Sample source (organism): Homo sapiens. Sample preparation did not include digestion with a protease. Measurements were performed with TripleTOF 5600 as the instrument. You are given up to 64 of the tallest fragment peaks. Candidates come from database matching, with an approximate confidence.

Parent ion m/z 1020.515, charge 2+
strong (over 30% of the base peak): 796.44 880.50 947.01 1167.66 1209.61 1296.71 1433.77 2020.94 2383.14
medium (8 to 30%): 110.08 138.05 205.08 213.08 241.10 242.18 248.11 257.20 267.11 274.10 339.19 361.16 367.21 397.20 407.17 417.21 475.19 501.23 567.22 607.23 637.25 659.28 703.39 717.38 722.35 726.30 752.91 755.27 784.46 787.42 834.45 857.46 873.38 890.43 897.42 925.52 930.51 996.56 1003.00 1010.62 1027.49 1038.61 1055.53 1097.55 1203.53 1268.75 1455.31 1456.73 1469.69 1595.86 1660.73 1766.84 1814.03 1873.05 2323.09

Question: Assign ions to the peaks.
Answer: {"y6": 607.23, "y8 +EH": 873.38, "b2 +IK": 242.18, "b7": 925.52, "b8 +I": 1038.61, "b9 +E": 1167.66, "b10 +E": 1296.71, "b11 +H": 1433.77, "b11++": 717.38, "b12++ +A": 752.91, "b13++ +S": 796.44, "b15++ +SD": 897.42, "b16++ +V": 947.01, "y7-H2O": 726.30, "b3-NH3": 339.19, "b13-H2O++": 787.42, "a8": 1010.62}

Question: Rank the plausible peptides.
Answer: IKNWIRNIEEHASSDVE
Probability: 99%

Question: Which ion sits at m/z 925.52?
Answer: m/z 925.52 is b7: the first 7 residues (IKNWIRN), charge 1+.

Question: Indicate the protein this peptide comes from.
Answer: Ras-related protein Rab-8B (RAB8B, Q92930), residues 99 to 115.

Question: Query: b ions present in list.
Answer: b2, b7, b8, b9, b10, b11, b12, b13, b15 and b16.

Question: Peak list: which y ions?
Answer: y6 and y8.